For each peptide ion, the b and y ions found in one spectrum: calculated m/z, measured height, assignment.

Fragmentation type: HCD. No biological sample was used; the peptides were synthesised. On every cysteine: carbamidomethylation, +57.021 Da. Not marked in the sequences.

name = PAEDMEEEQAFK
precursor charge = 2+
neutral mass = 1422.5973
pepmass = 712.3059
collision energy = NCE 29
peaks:
147.113 Th / 17.0 [y(1)]
169.097 Th / 66.0 [b(2)]
294.181 Th / 21.0 [y(2)]
298.140 Th / 36.0 [b(3)]
365.218 Th / 12.0 [y(3)]
413.167 Th / 46.0 [b(4)]
493.277 Th / 13.0 [y(4)]
544.207 Th / 14.0 [b(5)]
622.320 Th / 16.0 [y(5)]
673.250 Th / 9.0 [b(6)]
751.362 Th / 25.0 [y(6)]
802.292 Th / 8.0 [b(7)]
880.405 Th / 35.0 [y(7)]
931.335 Th / 7.0 [b(8)]
1011.445 Th / 51.0 [y(8)]
1059.394 Th / 9.0 [b(9)]
1126.472 Th / 61.0 [y(9)]
1130.431 Th / 16.0 [b(10)]
1255.515 Th / 100.0 [y(10)]
1277.499 Th / 3.0 [b(11)]
1326.552 Th / 68.0 [y(11)]
$$$$

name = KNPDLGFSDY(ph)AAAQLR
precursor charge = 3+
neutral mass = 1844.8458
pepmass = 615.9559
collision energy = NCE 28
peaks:
175.119 Th / 19.0 [y(1)]
243.145 Th / 12.0 [b(2)]
279.672 Th / 2.0 [y(5)^2]
288.203 Th / 19.0 [y(2)]
416.262 Th / 40.0 [y(3)]
430.219 Th / 3.0 [b(8)^2]
455.225 Th / 6.0 [b(4)]
487.299 Th / 94.0 [y(4)]
494.218 Th / 14.0 [y(8)^2]
537.734 Th / 23.0 [y(9)^2]
558.336 Th / 100.0 [y(5)]
568.309 Th / 17.0 [b(5)]
609.247 Th / 22.0 [b(10)^2]
611.269 Th / 3.0 [y(10)^2]
625.330 Th / 39.0 [b(6)]
629.373 Th / 81.0 [y(6)]
644.766 Th / 3.0 [b(11)^2]
772.399 Th / 40.0 [b(7)]
859.431 Th / 14.0 [b(8)]
872.403 Th / 37.0 [y(7)]
974.458 Th / 37.0 [b(9)]
987.430 Th / 25.0 [y(8)]
1074.462 Th / 16.0 [y(9)]
1217.487 Th / 7.0 [b(10)]
$$$$

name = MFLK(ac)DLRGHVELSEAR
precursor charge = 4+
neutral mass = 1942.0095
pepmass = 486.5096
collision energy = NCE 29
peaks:
175.119 Th / 5.0 [y(1)]
246.156 Th / 27.0 [y(2)]
279.116 Th / 15.0 [b(2)]
288.161 Th / 1.0 [y(5)^2]
375.199 Th / 10.0 [y(3)]
402.217 Th / 2.0 [y(7)^2]
422.902 Th / 30.0 [y(11)^3]
456.908 Th / 1.0 [b(11)^3]
461.244 Th / 1.0 [y(12)^3]
462.231 Th / 30.0 [y(4)]
470.746 Th / 2.0 [y(8)^2]
499.257 Th / 1.0 [y(9)^2]
517.946 Th / 23.0 [y(13)^3]
555.641 Th / 99.0 [y(14)^3]
562.306 Th / 2.0 [b(4)]
570.803 Th / 4.0 [b(9)^2]
575.315 Th / 39.0 [y(5)]
577.307 Th / 4.0 [y(10)^2]
604.664 Th / 100.0 [y(15)^3]
620.337 Th / 3.0 [b(10)^2]
633.849 Th / 26.0 [y(11)^2]
677.333 Th / 1.0 [b(5)]
684.858 Th / 3.0 [b(11)^2]
691.363 Th / 39.0 [y(12)^2]
704.357 Th / 44.0 [y(6)]
776.416 Th / 77.0 [y(13)^2]
803.426 Th / 11.0 [y(7)]
832.958 Th / 12.0 [y(14)^2]
$$$$

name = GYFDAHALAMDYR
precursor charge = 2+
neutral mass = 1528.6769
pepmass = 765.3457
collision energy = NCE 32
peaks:
175.119 Th / 9.0 [y(1)]
221.092 Th / 11.0 [b(2)]
338.182 Th / 100.0 [y(2)]
368.160 Th / 2.0 [b(3)]
453.209 Th / 3.0 [y(3)]
483.187 Th / 4.0 [b(4)]
488.737 Th / 13.0 [y(8)^2]
524.256 Th / 7.0 [y(9)^2]
554.225 Th / 3.0 [b(5)]
581.769 Th / 4.0 [y(10)^2]
584.250 Th / 5.0 [y(4)]
655.287 Th / 25.0 [y(5)]
691.283 Th / 11.0 [b(6)]
736.835 Th / 1.0 [y(12)^2]
762.321 Th / 15.0 [b(7)]
768.371 Th / 25.0 [y(6)]
839.408 Th / 42.0 [y(7)]
875.405 Th / 7.0 [b(8)]
946.442 Th / 5.0 [b(9)]
976.467 Th / 23.0 [y(8)]
1047.504 Th / 10.0 [y(9)]
1077.482 Th / 1.0 [b(10)]
1162.531 Th / 10.0 [y(10)]
1192.509 Th / 9.0 [b(11)]
1309.599 Th / 4.0 [y(11)]
$$$$

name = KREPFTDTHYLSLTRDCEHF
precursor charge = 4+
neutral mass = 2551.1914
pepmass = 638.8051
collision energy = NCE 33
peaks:
166.086 Th / 68.0 [y(1)]
207.627 Th / 2.0 [b(3)^2]
256.153 Th / 3.0 [b(4)^2]
285.203 Th / 14.0 [b(2)]
303.145 Th / 51.0 [y(2)]
329.687 Th / 5.0 [b(5)^2]
371.521 Th / 1.0 [b(9)^3]
380.211 Th / 5.0 [b(6)^2]
414.246 Th / 17.0 [b(3)]
425.875 Th / 3.0 [b(10)^3]
432.188 Th / 3.0 [y(3)]
437.725 Th / 22.0 [b(7)^2]
482.701 Th / 2.0 [y(7)^2]
488.248 Th / 8.0 [b(8)^2]
492.581 Th / 1.0 [b(12)^3]
526.577 Th / 35.0 [y(12)^3]
530.275 Th / 3.0 [b(13)^3]
539.243 Th / 10.0 [y(8)^2]
556.778 Th / 70.0 [b(9)^2]
560.260 Th / 20.0 [y(13)^3]
582.759 Th / 22.0 [y(9)^2]
592.218 Th / 5.0 [y(4)]
615.992 Th / 3.0 [b(15)^3]
638.309 Th / 58.0 [b(10)^2]
639.301 Th / 100.0 [y(10)^2]
654.334 Th / 4.0 [b(16)^3]
658.367 Th / 10.0 [b(5)]
694.852 Th / 8.0 [b(11)^2]
707.245 Th / 4.0 [y(5)]
707.678 Th / 5.0 [b(17)^3]
720.832 Th / 59.0 [y(11)^2]
738.367 Th / 6.0 [b(12)^2]
750.692 Th / 17.0 [b(18)^3]
759.415 Th / 4.0 [b(6)]
789.362 Th / 11.0 [y(12)^2]
794.910 Th / 2.0 [b(13)^2]
796.378 Th / 4.0 [b(19)^3]
839.886 Th / 2.0 [y(13)^2]
845.433 Th / 2.0 [b(14)^2]
863.346 Th / 6.0 [y(6)]
874.442 Th / 77.0 [b(7)]
897.399 Th / 3.0 [y(14)^2]
947.923 Th / 3.0 [y(15)^2]
964.394 Th / 6.0 [y(7)]
975.489 Th / 29.0 [b(8)]
1077.478 Th / 2.0 [y(8)]
1112.548 Th / 9.0 [b(9)]
1125.534 Th / 5.0 [b(18)^2]
1164.510 Th / 13.0 [y(9)]
1275.612 Th / 3.0 [b(10)]
1277.594 Th / 5.0 [y(10)]
$$$$

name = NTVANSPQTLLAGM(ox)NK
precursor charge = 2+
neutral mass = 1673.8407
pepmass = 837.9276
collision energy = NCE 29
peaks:
147.113 Th / 3.0 [y(1)]
216.098 Th / 88.0 [b(2)]
261.156 Th / 14.0 [y(2)]
315.166 Th / 66.0 [b(3)]
386.203 Th / 35.0 [b(4)]
408.191 Th / 7.0 [y(3)]
465.213 Th / 62.0 [y(4)]
500.246 Th / 8.0 [b(5)]
536.250 Th / 68.0 [y(5)]
544.792 Th / 20.0 [y(10)^2]
587.278 Th / 24.0 [b(6)]
645.330 Th / 2.0 [y(12)^2]
649.334 Th / 47.0 [y(6)]
680.848 Th / 2.0 [y(13)^2]
730.382 Th / 4.0 [y(14)^2]
762.418 Th / 16.0 [y(7)]
812.390 Th / 1.0 [b(8)]
863.466 Th / 19.0 [y(8)]
991.524 Th / 8.0 [y(9)]
1026.521 Th / 2.0 [b(10)]
1088.577 Th / 100.0 [y(10)]
1139.605 Th / 2.0 [b(11)]
1175.609 Th / 36.0 [y(11)]
1289.652 Th / 38.0 [y(12)]
1360.689 Th / 48.0 [y(13)]
1459.757 Th / 7.0 [y(14)]
$$$$

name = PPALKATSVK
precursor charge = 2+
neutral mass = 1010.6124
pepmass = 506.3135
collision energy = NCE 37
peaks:
147.113 Th / 47.0 [y(1)]
195.113 Th / 9.0 [b(2)]
246.181 Th / 11.0 [y(2)]
266.150 Th / 11.0 [b(3)]
317.200 Th / 3.0 [y(6)^2]
333.213 Th / 9.0 [y(3)]
340.211 Th / 2.0 [b(7)^2]
373.742 Th / 4.0 [y(7)^2]
379.234 Th / 12.0 [b(4)]
383.727 Th / 1.0 [b(8)^2]
409.261 Th / 11.0 [y(8)^2]
433.261 Th / 1.0 [b(9)^2]
434.261 Th / 13.0 [y(4)]
457.787 Th / 100.0 [y(9)^2]
505.298 Th / 30.0 [y(5)]
507.329 Th / 11.0 [b(5)]
578.366 Th / 4.0 [b(6)]
633.393 Th / 30.0 [y(6)]
679.414 Th / 4.0 [b(7)]
746.477 Th / 32.0 [y(7)]
766.446 Th / 7.0 [b(8)]
817.514 Th / 34.0 [y(8)]
865.514 Th / 7.0 [b(9)]
914.567 Th / 51.0 [y(9)]
$$$$

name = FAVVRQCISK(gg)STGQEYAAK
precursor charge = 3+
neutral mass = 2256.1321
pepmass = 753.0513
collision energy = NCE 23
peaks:
147.113 Th / 25.0 [y(1)]
218.150 Th / 10.0 [y(2)]
219.113 Th / 37.0 [b(2)]
289.187 Th / 13.0 [y(3)]
318.181 Th / 16.0 [b(3)]
431.224 Th / 16.0 [b(7)^2]
487.766 Th / 11.0 [b(8)^2]
598.799 Th / 27.0 [y(10)^2]
642.315 Th / 36.0 [y(11)^2]
652.351 Th / 52.0 [b(10)^2]
695.867 Th / 40.0 [b(11)^2]
746.390 Th / 20.0 [b(12)^2]
766.373 Th / 48.0 [y(7)]
861.440 Th / 22.0 [b(7)]
867.421 Th / 52.0 [y(8)]
903.452 Th / 15.0 [b(15)^2]
920.952 Th / 17.0 [y(15)^2]
954.453 Th / 100.0 [y(9)]
970.486 Th / 65.0 [y(16)^2]
974.524 Th / 53.0 [b(8)]
1020.021 Th / 40.0 [y(17)^2]
1020.502 Th / 63.0 [b(17)^2]
1056.021 Th / 28.0 [b(18)^2]
1061.556 Th / 33.0 [b(9)]
1283.623 Th / 29.0 [y(11)]
$$$$

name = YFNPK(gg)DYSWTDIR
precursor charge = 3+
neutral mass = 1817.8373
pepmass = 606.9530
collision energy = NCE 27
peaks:
175.119 Th / 3.0 [y(1)]
288.203 Th / 33.0 [y(2)]
311.139 Th / 25.0 [b(2)]
345.682 Th / 4.0 [y(5)^2]
403.230 Th / 7.0 [y(3)]
425.182 Th / 12.0 [b(3)]
440.203 Th / 1.0 [b(6)^2]
504.278 Th / 27.0 [y(4)]
649.312 Th / 7.0 [y(9)^2]
690.357 Th / 26.0 [y(5)]
697.839 Th / 100.0 [y(10)^2]
754.860 Th / 39.0 [y(11)^2]
777.389 Th / 23.0 [y(6)]
828.394 Th / 5.0 [y(12)^2]
879.400 Th / 3.0 [b(6)]
940.452 Th / 8.0 [y(7)]
1055.479 Th / 15.0 [y(8)]
1129.495 Th / 2.0 [b(8)]
1297.617 Th / 2.0 [y(9)]
$$$$

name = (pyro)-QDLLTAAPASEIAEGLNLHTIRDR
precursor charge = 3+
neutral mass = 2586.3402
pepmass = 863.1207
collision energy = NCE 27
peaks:
175.119 Th / 5.0 [y(1)]
340.150 Th / 6.0 [b(3)]
453.234 Th / 11.0 [b(4)]
554.282 Th / 15.0 [b(5)]
597.839 Th / 2.0 [y(10)^2]
625.319 Th / 5.0 [b(6)]
696.356 Th / 3.0 [b(7)]
697.879 Th / 1.0 [y(12)^2]
754.421 Th / 2.0 [y(13)^2]
818.942 Th / 1.0 [y(14)^2]
862.458 Th / 8.0 [y(15)^2]
897.977 Th / 2.0 [y(16)^2]
946.503 Th / 100.0 [y(17)^2]
982.021 Th / 47.0 [y(18)^2]
1017.540 Th / 48.0 [y(19)^2]
1068.064 Th / 36.0 [y(20)^2]
1124.606 Th / 1.0 [y(21)^2]
$$$$

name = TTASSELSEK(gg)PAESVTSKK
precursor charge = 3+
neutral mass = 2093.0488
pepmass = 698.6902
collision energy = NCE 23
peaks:
147.113 Th / 1.0 [y(1)]
203.103 Th / 23.0 [b(2)]
274.140 Th / 2.0 [b(3)]
361.172 Th / 2.0 [b(4)]
473.764 Th / 6.0 [y(9)^2]
594.833 Th / 5.0 [y(10)^2]
649.388 Th / 1.0 [y(6)]
659.354 Th / 4.0 [y(11)^2]
690.330 Th / 3.0 [b(7)]
702.870 Th / 9.0 [y(12)^2]
759.412 Th / 9.0 [y(13)^2]
778.430 Th / 1.0 [y(7)]
823.933 Th / 8.0 [y(14)^2]
867.449 Th / 19.0 [y(15)^2]
910.965 Th / 39.0 [y(16)^2]
946.484 Th / 100.0 [y(17)^2]
997.008 Th / 6.0 [y(18)^2]
1148.543 Th / 2.0 [b(10)]
1188.658 Th / 1.0 [y(10)]
$$$$

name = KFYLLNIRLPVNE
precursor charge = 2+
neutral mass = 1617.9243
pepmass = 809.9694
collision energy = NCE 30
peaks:
148.060 Th / 8.5 [y(1)]
262.103 Th / 59.6 [y(2)]
276.171 Th / 63.8 [b(2)]
361.172 Th / 2.1 [y(3)]
439.234 Th / 44.7 [b(3)]
458.225 Th / 74.5 [y(4)]
524.819 Th / 4.3 [b(8)^2]
534.314 Th / 6.4 [y(9)^2]
552.318 Th / 51.1 [b(4)]
571.309 Th / 23.4 [y(5)]
581.361 Th / 10.6 [b(9)^2]
629.887 Th / 12.8 [b(10)^2]
665.402 Th / 53.2 [b(5)]
672.388 Th / 2.1 [y(11)^2]
679.421 Th / 42.5 [b(11)^2]
727.410 Th / 61.7 [y(6)]
736.443 Th / 40.4 [b(12)^2]
779.445 Th / 10.6 [b(6)]
840.494 Th / 38.3 [y(7)]
892.529 Th / 12.8 [b(7)]
954.537 Th / 97.9 [y(8)]
1048.630 Th / 19.2 [b(8)]
1067.621 Th / 100.0 [y(9)]
1161.714 Th / 23.4 [b(9)]
1180.705 Th / 53.2 [y(10)]
1343.768 Th / 12.8 [y(11)]
$$$$